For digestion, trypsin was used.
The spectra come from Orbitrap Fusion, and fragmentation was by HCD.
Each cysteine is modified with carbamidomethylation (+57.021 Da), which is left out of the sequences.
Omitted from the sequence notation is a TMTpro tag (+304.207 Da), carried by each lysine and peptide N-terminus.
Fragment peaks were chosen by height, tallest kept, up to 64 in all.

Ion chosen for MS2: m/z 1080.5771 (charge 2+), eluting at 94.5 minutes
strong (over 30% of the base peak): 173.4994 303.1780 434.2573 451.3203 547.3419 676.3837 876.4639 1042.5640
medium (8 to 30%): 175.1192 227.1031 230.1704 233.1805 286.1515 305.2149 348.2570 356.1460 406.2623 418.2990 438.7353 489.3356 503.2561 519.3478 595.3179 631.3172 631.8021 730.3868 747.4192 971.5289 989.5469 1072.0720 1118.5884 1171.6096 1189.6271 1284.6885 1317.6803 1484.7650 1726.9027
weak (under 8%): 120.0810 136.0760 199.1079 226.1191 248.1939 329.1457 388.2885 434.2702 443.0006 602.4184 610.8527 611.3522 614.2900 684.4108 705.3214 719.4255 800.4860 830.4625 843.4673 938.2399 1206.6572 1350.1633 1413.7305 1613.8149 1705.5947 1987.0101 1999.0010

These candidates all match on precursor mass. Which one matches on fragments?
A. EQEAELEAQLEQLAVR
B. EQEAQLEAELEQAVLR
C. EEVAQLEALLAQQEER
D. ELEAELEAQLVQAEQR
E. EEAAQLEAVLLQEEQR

D

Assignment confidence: firm
Labelled peaks: 434.2573: b1, 303.1780: y2, 876.4639: b5, 676.3837: b3, 1042.5640: y9, 547.3419: b2, 305.2149: tag ion, 175.1192: y1, 1284.6885: y11, 989.5469: b6, 747.4192: b4, 1484.7650: y13, 519.3478: a2, 1726.9027: y15, 1189.6271: b8, 1171.6096: y10, 1317.6803: b9, 1118.5884: b7, 406.2623: a1, 631.3172: y5, 286.1515: y2-NH3, 1072.0720: precursor-NH3^2+, 503.2561: y4, 971.5289: y8, 730.3868: y6, 1413.7305: y12, 1613.8149: y14, 614.2900: y5-NH3, 329.1457: internal EAQ, 719.4255: a4, 843.4673: y7